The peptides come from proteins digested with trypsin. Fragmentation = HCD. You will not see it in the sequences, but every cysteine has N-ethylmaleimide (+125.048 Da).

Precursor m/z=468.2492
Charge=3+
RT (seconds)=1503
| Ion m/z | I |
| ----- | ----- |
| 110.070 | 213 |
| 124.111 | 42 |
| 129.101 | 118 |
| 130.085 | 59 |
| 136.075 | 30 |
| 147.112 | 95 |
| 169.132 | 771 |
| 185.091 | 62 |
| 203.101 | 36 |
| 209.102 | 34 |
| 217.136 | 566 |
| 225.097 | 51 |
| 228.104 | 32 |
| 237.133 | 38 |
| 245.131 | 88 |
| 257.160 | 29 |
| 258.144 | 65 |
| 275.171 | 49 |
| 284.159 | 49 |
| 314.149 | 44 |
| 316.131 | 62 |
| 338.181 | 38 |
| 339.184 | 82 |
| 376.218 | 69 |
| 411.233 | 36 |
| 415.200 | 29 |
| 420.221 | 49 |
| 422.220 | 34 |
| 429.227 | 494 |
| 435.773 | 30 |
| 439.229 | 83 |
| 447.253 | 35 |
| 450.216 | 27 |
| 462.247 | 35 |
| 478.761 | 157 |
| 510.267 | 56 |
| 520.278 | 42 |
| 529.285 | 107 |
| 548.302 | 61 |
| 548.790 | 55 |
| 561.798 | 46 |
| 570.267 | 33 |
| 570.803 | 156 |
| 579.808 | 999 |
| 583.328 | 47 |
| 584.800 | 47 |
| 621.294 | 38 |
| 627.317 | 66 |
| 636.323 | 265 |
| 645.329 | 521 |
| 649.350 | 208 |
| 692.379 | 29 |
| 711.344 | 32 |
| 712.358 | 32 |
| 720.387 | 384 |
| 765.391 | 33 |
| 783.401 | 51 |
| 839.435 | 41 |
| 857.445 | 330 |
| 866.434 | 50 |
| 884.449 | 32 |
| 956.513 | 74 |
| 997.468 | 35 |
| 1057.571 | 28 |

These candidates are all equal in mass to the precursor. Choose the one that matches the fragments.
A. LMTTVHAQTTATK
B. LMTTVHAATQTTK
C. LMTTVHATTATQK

C: LMTTVHATTATQK. b and y ions matched to peaks: 12 for A, 12 for B and 15 for C.

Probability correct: 99%
Peaks accounted for: 110.070 is immonium H, 129.101 is y1-H2O, 130.085 is y1-NH3, 147.112 is y1, 185.091 is int. TT-H2O, 203.101 is int. TT, 209.102 is int. HA, 217.136 is a2, 237.133 is int. VH, 245.131 is b2, 257.160 is y2-H2O, 258.144 is y2-NH3, 275.171 is y2, 338.181 is int. TVH, 376.218 is y3, 420.221 is y8-H2O++, 429.227 is y8++, 439.229 is int. TTVH, 447.253 is y4, 462.247 is p-H2O+++, 478.761 is y9++, 520.278 is y10-H2O++, 529.285 is y10++, 548.302 is y5, 570.803 is y11-H2O++, 579.808 is y11++, 636.323 is y12-H2O++, 645.329 is y12++, 649.350 is y6, 720.387 is y7, 839.435 is y8-H2O, 857.445 is y8, 956.513 is y9